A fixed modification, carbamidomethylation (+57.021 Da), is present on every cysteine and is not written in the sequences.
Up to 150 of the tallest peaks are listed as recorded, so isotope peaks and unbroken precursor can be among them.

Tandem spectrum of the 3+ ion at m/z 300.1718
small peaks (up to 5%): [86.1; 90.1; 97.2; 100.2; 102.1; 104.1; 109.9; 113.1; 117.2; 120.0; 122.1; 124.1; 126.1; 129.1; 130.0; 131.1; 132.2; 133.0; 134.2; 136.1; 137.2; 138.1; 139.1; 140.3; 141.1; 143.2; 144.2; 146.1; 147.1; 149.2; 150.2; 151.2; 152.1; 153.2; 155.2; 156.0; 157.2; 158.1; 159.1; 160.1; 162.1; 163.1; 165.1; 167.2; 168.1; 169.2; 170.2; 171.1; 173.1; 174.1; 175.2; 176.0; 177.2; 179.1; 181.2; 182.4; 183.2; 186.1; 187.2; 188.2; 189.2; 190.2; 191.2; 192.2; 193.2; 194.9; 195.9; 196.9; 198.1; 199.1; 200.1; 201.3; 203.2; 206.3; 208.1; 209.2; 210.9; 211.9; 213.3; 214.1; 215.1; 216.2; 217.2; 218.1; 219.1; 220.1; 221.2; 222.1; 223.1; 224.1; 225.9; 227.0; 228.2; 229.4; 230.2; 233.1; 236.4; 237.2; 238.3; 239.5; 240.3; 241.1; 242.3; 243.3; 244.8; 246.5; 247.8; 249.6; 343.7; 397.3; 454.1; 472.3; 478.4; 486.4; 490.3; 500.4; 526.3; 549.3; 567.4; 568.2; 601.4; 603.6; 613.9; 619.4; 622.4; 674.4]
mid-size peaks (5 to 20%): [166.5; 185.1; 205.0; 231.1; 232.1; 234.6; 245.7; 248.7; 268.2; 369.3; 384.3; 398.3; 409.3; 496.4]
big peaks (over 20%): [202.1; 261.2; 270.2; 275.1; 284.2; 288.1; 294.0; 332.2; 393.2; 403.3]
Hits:
1. LR[Label:13C(6)15N(4)]ESAFR[Label:13C(6)15N(4)] (98%)
Modified residues: a heavy SILAC label on R2 and a heavy SILAC label on R7 | Elemental formula: C26[13C]12H63N5[15N]8O11 | Precursor mass error: +0.0 ppm | Share of listed intensity explained: 49% | Bonds covered: 5 of 6 | Protein match: Oligopeptidase F (NWMN_0870, A0A0H3KBV6) | Protein positions: 215-221 | Protein's organism: Staphylococcus aureus | Order taken from the database: R2-E3
Fragment ions: 332.2: y2 | 275.1: b5-H2O++ | 284.2: b5++ | 393.2: y6++ | 403.3: y3 | 202.1: y3++ | 248.7: b4++ | 384.3: y6-H2O++ | 185.1: y1 | 496.4: b4 | 409.3: b3 | 166.5: y2++ | 245.7: y4++ | 567.4: b5 | 120.0: immonium F | 490.3: y4 | 568.2: b5 M+1

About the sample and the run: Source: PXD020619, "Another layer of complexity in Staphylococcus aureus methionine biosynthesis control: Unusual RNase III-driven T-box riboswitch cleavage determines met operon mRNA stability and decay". The sample analysed here came from Staphylococcus aureus subsp. aureus str. Newman. Recorded for this sample: strain: Newman; material: cells; medium: chemically defined medium without methionine; treatment: methionine addition after methionine deprivation; dose: 10 mM methionine. Peptides were produced with trypsin as the protease. Expect fragment mass errors of up to 0.5 m/z.